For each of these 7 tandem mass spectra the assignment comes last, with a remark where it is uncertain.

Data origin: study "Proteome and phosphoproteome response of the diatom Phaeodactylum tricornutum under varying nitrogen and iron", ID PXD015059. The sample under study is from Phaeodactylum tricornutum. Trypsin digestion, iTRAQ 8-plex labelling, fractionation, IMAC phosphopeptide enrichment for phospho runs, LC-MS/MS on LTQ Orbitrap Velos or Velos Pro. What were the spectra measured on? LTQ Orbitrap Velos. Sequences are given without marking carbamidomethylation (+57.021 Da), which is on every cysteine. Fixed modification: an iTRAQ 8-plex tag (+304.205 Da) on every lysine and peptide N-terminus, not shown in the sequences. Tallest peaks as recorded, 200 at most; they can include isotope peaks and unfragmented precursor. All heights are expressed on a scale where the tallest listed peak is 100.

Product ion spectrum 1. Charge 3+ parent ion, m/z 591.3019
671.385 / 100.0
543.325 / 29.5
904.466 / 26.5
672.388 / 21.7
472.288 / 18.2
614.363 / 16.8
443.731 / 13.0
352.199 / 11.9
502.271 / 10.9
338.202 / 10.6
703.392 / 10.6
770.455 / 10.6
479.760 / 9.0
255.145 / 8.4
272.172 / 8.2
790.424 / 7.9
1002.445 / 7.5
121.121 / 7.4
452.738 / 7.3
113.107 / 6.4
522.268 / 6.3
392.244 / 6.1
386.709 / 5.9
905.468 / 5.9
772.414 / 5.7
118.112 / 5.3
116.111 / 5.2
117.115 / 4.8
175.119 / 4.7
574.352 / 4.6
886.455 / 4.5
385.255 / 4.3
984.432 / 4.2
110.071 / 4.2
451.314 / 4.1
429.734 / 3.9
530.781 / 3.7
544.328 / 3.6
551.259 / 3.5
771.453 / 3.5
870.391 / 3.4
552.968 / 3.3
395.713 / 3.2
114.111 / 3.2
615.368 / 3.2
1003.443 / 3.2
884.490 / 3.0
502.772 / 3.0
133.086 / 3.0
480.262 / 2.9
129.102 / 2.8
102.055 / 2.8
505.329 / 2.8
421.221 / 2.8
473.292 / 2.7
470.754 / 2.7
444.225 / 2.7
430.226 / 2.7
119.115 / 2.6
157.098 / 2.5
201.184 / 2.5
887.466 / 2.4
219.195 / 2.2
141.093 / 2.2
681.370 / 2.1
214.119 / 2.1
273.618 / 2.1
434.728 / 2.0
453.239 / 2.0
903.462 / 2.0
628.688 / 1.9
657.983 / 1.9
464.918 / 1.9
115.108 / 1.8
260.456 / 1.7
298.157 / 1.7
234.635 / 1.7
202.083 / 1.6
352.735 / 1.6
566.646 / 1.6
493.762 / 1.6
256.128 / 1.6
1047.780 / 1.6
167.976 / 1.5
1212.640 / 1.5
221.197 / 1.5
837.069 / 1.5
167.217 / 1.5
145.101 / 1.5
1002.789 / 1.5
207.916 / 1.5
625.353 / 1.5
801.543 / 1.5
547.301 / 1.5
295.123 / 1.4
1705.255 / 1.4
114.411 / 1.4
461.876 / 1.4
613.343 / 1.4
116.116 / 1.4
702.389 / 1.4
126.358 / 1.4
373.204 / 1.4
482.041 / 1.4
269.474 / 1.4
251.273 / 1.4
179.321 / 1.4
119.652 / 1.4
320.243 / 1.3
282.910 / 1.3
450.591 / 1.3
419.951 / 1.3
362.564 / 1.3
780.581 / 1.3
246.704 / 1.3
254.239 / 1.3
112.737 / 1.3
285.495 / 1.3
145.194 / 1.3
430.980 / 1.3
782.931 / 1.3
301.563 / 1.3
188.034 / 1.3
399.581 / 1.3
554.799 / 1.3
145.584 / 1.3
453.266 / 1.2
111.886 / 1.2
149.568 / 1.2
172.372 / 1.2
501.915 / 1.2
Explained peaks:
ion	m/z
Imm-E	102.06
reporter	113.11
reporter	114.11
reporter	115.11
reporter	116.11
reporter	116.12
reporter	117.12
reporter	118.11
reporter	119.12
reporter	121.12
internal-VG-CO	129.10
internal-VG	157.10
y1	175.12
internal-SN	202.08
internal-NV	214.12
y2-NH3	255.15
y2	272.17
y3	385.26
b1	392.24
y4	472.29
y4 isotope	473.29
b2	505.33
y5	543.33
y5 isotope	544.33
b3-H3PO4	574.35
y6	614.36
y6 isotope	615.37
y7	671.39
y7 isotope	672.39
b4-H3PO4	703.39
y8	770.46
y8 isotope	771.45
b5-H3PO4	790.42
b5-H2O	870.39
y9	884.49
p^2+	886.46
b6-H3PO4	904.47
b6-H3PO4 isotope	905.47
b6-H2O	984.43
b6	1002.45
b6 isotope	1003.44
Candidate peptides:
  SLS[Phospho]ESNVGAASLPR [firm]

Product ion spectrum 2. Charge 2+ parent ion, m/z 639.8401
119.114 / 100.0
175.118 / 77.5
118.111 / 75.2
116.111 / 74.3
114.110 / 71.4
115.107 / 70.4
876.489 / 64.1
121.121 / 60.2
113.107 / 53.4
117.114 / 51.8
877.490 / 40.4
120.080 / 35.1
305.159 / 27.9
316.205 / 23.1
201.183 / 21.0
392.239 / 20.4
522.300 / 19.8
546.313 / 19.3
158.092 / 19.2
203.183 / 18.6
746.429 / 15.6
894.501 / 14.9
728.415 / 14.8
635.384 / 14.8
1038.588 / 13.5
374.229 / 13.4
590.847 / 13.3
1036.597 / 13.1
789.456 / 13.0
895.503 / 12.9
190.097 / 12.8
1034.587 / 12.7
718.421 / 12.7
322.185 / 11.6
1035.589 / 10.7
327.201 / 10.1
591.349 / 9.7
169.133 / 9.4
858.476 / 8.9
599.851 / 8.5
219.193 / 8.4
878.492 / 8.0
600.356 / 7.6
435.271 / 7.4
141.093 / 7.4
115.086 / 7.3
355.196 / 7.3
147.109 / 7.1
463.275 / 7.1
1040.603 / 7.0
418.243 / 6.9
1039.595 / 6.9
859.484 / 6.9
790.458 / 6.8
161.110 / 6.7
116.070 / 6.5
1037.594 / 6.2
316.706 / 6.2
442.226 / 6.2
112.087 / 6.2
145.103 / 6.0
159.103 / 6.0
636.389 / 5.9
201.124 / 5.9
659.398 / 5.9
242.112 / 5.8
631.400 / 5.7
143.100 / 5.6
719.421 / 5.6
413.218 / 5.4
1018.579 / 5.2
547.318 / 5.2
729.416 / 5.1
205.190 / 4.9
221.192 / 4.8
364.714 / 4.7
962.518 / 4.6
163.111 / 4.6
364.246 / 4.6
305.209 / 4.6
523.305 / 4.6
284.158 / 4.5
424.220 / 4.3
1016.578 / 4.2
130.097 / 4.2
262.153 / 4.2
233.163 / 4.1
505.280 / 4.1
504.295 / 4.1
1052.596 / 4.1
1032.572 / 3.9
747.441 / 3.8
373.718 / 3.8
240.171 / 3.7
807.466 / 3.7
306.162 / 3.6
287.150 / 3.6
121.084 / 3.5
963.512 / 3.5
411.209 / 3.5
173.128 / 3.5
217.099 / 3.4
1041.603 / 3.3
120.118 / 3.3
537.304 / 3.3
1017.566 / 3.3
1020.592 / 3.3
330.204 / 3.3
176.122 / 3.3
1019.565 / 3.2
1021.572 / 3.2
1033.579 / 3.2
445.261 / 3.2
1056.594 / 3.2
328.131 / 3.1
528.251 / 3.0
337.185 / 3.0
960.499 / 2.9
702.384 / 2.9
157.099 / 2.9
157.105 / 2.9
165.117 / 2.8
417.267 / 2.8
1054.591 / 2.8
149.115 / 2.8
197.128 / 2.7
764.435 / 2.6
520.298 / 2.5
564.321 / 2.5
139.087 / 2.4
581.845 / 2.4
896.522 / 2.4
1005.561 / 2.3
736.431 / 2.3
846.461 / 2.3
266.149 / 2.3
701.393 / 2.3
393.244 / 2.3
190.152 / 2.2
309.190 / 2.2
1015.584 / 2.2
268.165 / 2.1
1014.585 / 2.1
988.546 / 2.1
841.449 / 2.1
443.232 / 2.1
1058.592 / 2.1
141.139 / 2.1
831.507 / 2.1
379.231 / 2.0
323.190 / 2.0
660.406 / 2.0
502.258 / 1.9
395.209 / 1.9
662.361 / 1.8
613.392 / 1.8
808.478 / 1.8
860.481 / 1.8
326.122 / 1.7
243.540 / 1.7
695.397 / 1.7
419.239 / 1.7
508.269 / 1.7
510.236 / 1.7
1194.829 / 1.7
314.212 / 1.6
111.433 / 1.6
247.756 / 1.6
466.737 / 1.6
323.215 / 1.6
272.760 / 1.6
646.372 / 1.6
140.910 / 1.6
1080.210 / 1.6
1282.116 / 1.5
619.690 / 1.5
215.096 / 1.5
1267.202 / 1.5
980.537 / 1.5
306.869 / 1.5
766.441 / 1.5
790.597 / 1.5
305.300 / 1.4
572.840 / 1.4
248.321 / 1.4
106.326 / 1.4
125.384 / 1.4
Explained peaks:
ion	m/z
Imm-R-NH3	112.09
reporter	113.11
reporter	114.11
reporter	115.11
reporter	116.11
reporter	117.11
reporter	118.11
reporter	119.11
reporter	120.12
reporter	121.12
y1-H2O	157.11
y1-NH3	158.09
y1	175.12
y1 isotope	176.12
y2-NH3	305.16
whole tag	305.21
y2-NH3 isotope	306.16
y5-H2O^2+	309.19
y2	322.19
y2 isotope	323.19
a1	364.25
b1	392.24
b1 isotope	393.24
y3-NH3	418.24
y3	435.27
b2	463.28
y4-H2O	504.30
y4-NH3	505.28
y4	522.30
y4 isotope	523.31
b3-H3PO4	546.31
b3-H3PO4 isotope	547.32
p-H3PO4^2+	590.85
p-H3PO4^2+ isotope	591.35
y5	635.38
y5 isotope	636.39
b4-H3PO4	659.40
b4-H3PO4 isotope	660.41
y6-H3PO4	718.42
y6-H3PO4 isotope	719.42
b5-H3PO4	746.43
b5-H3PO4 isotope	747.44
y7-H3PO4	789.46
y7-H3PO4 isotope	790.46
Candidate peptides:
  SAT[Phospho]ISLFR [good]
  S[Phospho]ATISLFR [speculative]
The fragments leave the site open.

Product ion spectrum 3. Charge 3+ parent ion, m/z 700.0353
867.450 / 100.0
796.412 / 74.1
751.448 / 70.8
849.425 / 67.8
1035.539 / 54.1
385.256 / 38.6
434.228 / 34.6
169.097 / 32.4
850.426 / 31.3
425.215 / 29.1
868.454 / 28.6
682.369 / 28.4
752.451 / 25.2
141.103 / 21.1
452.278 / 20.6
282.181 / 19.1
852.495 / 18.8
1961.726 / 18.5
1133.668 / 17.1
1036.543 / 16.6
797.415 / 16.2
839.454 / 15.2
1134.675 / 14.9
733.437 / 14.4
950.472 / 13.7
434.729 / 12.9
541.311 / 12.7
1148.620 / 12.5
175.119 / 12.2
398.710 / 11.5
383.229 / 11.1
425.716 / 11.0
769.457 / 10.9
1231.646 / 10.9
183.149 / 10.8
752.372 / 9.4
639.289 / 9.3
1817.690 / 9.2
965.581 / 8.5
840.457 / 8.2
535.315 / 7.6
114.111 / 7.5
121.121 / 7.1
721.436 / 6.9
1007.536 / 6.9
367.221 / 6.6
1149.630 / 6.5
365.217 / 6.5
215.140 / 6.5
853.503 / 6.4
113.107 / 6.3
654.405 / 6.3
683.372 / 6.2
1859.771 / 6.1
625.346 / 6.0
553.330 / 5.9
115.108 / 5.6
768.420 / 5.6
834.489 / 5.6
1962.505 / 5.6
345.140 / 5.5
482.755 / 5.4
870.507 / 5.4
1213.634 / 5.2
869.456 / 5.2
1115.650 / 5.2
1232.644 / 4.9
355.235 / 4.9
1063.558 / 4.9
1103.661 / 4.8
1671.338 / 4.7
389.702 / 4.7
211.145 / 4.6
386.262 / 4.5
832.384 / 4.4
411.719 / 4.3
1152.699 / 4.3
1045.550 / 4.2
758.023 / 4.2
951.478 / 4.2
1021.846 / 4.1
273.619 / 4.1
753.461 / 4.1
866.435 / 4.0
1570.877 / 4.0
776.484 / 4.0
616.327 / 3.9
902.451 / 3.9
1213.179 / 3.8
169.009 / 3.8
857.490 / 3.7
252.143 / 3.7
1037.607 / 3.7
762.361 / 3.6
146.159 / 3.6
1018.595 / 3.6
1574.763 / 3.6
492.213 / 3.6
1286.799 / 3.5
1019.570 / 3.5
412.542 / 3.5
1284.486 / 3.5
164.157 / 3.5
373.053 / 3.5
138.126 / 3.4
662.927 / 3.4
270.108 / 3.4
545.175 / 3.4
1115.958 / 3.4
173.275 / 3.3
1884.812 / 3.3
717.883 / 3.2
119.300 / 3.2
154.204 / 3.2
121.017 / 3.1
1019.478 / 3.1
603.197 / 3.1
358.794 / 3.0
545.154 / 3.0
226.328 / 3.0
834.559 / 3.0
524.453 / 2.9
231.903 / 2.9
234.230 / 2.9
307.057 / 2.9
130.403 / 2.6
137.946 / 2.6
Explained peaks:
ion	m/z
reporter	113.11
reporter	114.11
reporter	115.11
reporter	121.12
internal-AP-CO	141.10
internal-AP	169.10
y1	175.12
internal-PL-CO	183.15
internal-PL	211.15
internal-LT	215.14
internal-PAL	282.18
internal-TEN	345.14
internal-PALT	383.23
y3	385.26
y3 isotope	386.26
y7^2+	425.22
y7^2+ isotope	425.72
b1	452.28
b2-H2O	535.32
y5-H3PO4	541.31
b2	553.33
y11^2+	616.33
y5	639.29
b3	682.37
b3 isotope	683.37
y7-H3PO4	751.45
y6	752.37
y7-H3PO4 isotope	752.45
y7-H3PO4 2nd isotope	753.46
a4	768.42
b4	796.41
b4 isotope	797.42
a5	839.45
a5 isotope	840.46
y7	849.43
y7 isotope	850.43
y8-H3PO4	852.50
y8-H3PO4 isotope	853.50
b5	867.45
b5 isotope	868.45
b5 2nd isotope	869.46
y8	950.47
y8 isotope	951.48
y9-H3PO4	965.58
a7	1007.54
b7	1035.54
b7 isotope	1036.54
y9-H2O	1045.55
y9	1063.56
y11-H3PO4	1133.67
y11-H3PO4 isotope	1134.68
b8	1148.62
b8 isotope	1149.63
y11-H2O	1213.63
y11	1231.65
y11 isotope	1232.64
Candidate peptides:
  FTENAPALTPLSS[Phospho]PIR [good]
  FTENAPALTPLS[Phospho]SPIR [speculative]
The fragments leave the site open.

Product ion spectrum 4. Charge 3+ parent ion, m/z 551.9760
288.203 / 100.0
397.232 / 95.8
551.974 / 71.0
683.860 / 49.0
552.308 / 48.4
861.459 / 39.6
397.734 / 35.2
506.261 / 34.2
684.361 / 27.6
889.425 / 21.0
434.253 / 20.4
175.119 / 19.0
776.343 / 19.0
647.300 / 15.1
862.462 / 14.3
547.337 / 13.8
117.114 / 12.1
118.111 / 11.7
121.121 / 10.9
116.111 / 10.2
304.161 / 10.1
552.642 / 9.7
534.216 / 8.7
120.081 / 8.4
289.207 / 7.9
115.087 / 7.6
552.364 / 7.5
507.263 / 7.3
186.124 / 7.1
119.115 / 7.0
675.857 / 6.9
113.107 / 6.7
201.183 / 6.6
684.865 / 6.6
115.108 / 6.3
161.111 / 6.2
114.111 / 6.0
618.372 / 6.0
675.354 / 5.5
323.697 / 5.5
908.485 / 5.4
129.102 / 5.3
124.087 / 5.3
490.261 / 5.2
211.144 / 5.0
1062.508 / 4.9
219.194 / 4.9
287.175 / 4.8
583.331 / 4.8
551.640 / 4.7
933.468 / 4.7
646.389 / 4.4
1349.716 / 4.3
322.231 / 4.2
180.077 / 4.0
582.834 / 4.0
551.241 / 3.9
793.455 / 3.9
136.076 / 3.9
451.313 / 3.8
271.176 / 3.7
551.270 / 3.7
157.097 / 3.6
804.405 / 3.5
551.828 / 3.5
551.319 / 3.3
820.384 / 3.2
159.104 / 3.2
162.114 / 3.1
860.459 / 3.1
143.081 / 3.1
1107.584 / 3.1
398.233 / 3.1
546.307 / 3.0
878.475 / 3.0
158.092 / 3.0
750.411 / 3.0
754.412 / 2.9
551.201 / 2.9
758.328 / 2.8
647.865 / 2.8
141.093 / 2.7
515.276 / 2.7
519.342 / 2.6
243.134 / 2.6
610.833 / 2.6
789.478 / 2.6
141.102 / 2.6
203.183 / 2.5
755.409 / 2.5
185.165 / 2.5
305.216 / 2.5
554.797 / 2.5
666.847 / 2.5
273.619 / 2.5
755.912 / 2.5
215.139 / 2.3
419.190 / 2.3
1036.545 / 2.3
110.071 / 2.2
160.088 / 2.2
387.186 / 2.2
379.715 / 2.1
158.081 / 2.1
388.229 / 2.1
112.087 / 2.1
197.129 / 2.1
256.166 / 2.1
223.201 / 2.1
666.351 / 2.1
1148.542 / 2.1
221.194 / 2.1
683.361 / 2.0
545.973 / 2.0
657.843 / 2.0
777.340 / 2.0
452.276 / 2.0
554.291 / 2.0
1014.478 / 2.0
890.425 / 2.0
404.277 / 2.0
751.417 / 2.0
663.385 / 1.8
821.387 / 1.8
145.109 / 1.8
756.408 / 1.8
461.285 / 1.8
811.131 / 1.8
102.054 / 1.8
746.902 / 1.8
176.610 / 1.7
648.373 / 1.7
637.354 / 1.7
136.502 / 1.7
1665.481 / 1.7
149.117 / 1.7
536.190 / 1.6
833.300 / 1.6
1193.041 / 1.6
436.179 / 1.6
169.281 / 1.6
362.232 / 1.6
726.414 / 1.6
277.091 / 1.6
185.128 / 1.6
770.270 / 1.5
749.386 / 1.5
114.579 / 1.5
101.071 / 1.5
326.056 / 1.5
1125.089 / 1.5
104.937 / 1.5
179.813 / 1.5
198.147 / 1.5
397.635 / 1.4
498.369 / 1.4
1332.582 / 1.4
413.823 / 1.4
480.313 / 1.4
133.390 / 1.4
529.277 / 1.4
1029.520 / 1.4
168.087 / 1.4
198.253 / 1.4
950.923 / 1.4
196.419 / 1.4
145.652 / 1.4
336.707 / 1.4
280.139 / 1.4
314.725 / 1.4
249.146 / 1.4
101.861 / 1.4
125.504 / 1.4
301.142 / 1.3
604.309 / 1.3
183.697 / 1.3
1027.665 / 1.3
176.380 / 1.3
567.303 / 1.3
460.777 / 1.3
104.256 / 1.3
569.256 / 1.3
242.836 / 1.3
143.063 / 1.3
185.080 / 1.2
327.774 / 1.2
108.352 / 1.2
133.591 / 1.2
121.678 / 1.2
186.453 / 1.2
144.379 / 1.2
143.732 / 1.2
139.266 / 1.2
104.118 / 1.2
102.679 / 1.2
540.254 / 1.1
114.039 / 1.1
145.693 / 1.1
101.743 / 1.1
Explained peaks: -
Candidate peptides: unidentified

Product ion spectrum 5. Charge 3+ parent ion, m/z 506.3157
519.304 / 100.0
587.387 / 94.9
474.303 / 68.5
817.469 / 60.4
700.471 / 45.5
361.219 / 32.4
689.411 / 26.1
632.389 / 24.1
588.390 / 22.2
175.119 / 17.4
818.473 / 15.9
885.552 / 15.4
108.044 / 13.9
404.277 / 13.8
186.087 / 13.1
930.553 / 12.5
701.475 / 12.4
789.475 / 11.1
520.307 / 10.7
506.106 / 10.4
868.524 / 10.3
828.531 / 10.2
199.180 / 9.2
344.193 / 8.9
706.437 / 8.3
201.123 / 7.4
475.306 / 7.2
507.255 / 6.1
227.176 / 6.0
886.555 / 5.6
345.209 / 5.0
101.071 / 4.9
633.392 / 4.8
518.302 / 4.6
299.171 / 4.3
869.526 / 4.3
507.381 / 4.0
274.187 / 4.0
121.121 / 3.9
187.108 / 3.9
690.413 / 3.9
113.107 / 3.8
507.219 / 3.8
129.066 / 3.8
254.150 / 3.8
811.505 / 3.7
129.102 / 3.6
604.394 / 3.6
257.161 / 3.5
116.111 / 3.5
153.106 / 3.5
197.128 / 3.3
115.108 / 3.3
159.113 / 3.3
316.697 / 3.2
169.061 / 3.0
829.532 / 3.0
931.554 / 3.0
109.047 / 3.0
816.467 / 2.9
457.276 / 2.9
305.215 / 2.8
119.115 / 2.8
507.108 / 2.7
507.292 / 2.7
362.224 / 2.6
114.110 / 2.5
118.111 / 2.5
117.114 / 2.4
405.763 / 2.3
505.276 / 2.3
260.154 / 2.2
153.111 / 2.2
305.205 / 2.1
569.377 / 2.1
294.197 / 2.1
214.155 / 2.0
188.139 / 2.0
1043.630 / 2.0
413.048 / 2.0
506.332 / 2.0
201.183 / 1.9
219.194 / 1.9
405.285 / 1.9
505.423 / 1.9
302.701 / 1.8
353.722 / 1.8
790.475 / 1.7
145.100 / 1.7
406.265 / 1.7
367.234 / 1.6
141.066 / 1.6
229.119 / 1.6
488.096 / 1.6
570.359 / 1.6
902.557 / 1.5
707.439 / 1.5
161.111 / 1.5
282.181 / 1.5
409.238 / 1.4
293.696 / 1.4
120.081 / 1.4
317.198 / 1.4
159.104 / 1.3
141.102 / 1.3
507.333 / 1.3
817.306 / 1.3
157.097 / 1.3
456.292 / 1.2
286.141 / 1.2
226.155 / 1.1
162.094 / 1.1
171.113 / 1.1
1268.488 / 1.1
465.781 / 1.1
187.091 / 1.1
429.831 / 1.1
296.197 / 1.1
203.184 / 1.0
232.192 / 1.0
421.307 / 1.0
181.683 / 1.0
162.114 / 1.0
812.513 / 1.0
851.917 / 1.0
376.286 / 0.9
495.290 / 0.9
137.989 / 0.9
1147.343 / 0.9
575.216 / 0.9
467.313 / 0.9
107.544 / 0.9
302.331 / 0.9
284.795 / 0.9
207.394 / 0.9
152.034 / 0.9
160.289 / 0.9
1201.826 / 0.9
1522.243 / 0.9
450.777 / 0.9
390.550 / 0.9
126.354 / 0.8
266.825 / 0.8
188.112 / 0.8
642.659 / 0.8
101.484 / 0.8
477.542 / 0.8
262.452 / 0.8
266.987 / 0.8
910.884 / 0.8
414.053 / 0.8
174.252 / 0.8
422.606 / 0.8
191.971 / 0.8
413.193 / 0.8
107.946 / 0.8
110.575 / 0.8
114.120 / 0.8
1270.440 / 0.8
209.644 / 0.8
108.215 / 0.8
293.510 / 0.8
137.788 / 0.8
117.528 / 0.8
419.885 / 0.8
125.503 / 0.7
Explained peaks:
ion	m/z
Imm-Q	101.07
reporter	113.11
reporter	114.11
reporter	114.12
reporter	115.11
reporter	116.11
reporter	117.11
reporter	118.11
reporter	119.12
reporter	121.12
internal-SV-CO	159.11
internal-IG	171.11
y1	175.12
internal-GQ	186.09
internal-GQ isotope	187.09
internal-SV	187.11
internal-SV isotope	188.11
internal-IL-CO	199.18
internal-IS	201.12
internal-IL	227.18
internal-DI	229.12
y2-NH3	257.16
y2	274.19
internal-DIG	286.14
y5^2+	294.20
internal-IGQ	299.17
whole tag	305.22
y3-NH3	344.19
y3	361.22
y3 isotope	362.22
a1	376.29
b1	404.28
b1 isotope	405.29
y7-H2O^2+	405.76
y7-H2O^2+ isotope	406.27
y4-H2O	456.29
y4-NH3	457.28
y4	474.30
y4 isotope	475.31
b2	519.30
b2 isotope	520.31
y5-H2O	569.38
y5-NH3	570.36
y5	587.39
y5 isotope	588.39
a3	604.39
b3	632.39
b3 isotope	633.39
b4	689.41
b4 isotope	690.41
y6	700.47
y6 isotope	701.48
a5	789.48
a5 isotope	790.48
y7-NH3	811.51
y7-NH3 isotope	812.51
b5	817.47
b5 isotope	818.47
y7	828.53
y7 isotope	829.53
y8-NH3	868.52
y8-NH3 isotope	869.53
y8	885.55
y8 isotope	886.56
a6	902.56
b6	930.55
b6 isotope	931.55
b7	1043.63
Candidate peptides:
  VDIGQILISVR [firm]

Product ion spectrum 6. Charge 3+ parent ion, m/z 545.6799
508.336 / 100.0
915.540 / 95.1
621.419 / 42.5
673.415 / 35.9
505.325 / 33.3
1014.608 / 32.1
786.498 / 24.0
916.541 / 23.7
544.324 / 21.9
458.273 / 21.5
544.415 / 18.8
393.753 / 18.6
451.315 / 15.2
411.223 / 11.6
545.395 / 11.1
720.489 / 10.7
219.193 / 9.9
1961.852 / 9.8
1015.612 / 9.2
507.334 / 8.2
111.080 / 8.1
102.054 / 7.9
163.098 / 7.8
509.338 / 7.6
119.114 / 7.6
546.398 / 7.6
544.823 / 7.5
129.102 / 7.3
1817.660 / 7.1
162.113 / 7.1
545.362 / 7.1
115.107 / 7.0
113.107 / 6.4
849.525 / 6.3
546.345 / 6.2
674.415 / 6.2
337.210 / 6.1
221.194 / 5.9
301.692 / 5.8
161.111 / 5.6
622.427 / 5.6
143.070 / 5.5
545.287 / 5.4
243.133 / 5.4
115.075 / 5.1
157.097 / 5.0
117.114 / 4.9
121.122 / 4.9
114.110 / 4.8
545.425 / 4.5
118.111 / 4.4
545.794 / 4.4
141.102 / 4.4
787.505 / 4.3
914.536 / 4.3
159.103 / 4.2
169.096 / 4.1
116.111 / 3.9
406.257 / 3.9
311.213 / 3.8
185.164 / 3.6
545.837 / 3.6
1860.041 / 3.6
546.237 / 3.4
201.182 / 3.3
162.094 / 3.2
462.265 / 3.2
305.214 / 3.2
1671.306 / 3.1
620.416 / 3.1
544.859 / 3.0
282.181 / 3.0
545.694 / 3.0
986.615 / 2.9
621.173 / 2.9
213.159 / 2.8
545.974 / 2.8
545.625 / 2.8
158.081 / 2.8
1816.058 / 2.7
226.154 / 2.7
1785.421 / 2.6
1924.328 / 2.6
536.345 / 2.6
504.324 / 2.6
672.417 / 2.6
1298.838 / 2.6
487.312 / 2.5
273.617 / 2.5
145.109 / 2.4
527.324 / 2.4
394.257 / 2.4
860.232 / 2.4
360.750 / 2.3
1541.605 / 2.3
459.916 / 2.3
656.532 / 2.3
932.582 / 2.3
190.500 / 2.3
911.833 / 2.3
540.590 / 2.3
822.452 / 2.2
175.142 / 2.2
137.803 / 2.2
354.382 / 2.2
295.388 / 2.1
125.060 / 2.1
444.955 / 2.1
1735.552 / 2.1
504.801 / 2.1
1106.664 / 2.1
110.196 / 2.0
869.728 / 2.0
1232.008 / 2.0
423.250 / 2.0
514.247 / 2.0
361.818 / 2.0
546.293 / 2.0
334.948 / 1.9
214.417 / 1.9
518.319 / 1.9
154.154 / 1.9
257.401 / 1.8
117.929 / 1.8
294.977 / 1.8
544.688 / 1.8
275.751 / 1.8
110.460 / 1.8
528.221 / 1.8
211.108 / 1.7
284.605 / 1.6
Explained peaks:
ion	m/z
Imm-E	102.05
reporter	113.11
reporter	114.11
reporter	115.11
reporter	116.11
reporter	117.11
reporter	118.11
reporter	119.11
reporter	121.12
internal-PA-CO	141.10
internal-PA	169.10
internal-VL-CO	185.16
internal-VL	213.16
internal-LE	243.13
internal-PAL	282.18
whole tag	305.21
y3^2+	311.21
y4^2+	360.75
b1	406.26
internal-PALE	411.22
y1	451.32
b2-H2O	487.31
b2	505.33
y2	508.34
y2 isotope	509.34
y3	621.42
y3 isotope	622.43
b4	673.42
b4 isotope	674.42
y4	720.49
b5	786.50
b5 isotope	787.51
y5	849.53
b6	915.54
b6 isotope	916.54
a7	986.62
b7	1014.61
b7 isotope	1015.61
Candidate peptides:
  TVPALEVLGK [firm]

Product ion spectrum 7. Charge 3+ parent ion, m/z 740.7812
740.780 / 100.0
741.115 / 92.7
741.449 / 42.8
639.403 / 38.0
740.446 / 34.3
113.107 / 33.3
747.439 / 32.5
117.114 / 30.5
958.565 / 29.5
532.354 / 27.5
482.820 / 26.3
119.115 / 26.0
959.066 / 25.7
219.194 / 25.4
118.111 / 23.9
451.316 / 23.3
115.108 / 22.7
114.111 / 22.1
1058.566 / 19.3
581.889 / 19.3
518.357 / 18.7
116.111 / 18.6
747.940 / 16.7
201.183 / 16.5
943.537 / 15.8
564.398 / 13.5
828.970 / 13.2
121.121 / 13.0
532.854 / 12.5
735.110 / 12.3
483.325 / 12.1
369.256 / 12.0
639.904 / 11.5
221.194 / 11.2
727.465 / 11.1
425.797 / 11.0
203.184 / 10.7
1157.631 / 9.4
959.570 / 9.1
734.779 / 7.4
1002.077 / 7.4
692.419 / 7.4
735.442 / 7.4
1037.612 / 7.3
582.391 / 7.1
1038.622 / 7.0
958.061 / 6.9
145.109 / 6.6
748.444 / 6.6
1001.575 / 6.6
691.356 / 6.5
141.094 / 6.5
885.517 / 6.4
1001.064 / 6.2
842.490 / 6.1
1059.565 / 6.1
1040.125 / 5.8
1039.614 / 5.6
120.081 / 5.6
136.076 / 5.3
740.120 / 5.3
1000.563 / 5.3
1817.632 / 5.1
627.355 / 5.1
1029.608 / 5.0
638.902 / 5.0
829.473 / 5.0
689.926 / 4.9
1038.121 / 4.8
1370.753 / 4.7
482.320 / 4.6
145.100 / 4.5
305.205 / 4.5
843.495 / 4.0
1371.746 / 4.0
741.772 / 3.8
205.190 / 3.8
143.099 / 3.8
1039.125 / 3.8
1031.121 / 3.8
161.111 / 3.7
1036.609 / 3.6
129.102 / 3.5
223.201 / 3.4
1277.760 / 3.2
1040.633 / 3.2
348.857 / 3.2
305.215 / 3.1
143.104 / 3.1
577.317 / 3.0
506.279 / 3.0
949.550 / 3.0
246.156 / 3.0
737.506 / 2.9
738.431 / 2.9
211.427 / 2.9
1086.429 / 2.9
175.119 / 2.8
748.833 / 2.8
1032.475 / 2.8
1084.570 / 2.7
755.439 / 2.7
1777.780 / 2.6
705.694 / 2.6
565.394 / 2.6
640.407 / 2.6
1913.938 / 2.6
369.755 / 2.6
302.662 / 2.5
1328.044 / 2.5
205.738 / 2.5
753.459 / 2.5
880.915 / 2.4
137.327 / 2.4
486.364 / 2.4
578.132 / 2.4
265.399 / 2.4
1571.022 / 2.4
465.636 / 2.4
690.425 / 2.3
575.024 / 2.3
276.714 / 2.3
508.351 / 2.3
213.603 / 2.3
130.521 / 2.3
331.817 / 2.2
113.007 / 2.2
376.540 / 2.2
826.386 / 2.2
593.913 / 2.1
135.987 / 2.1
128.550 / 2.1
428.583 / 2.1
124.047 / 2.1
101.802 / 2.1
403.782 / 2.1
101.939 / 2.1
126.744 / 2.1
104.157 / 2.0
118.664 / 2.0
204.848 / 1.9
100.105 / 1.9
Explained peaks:
ion	m/z
reporter	113.11
reporter	114.11
reporter	115.11
reporter	116.11
reporter	117.11
reporter	118.11
reporter	119.12
reporter	121.12
Imm-Y	136.08
whole tag	305.22
b1^2+	369.26
b1^2+ isotope	369.76
b2^2+	425.80
y1	451.32
b3^2+	482.82
b3^2+ isotope	483.33
b4^2+	532.35
b4^2+ isotope	532.85
y2	564.40
y2 isotope	565.39
b5^2+	581.89
b5^2+ isotope	582.39
b6^2+	639.40
b6^2+ isotope	639.90
b6^2+ 2nd isotope	640.41
b7^2+	689.93
b7^2+ isotope	690.43
y3	727.47
p-H2O^3+	734.78
p-NH3^3+	735.11
p-NH3^3+ isotope	735.44
b1	737.51
b8-H2O^2+	738.43
p^3+	740.78
p^3+ isotope	741.12
p^3+ 2nd isotope	741.45
p^3+ 3rd isotope	741.77
b8^2+	747.44
b8^2+ isotope	747.94
b8^2+ 2nd isotope	748.44
b9^2+	828.97
b9^2+ isotope	829.47
y4	842.49
y4 isotope	843.50
b10^2+	885.52
y5	943.54
y6	1058.57
y6 isotope	1059.57
y7	1157.63
y9	1370.75
y9 isotope	1371.75
Candidate peptides:
  KINVVDTDYLK [firm]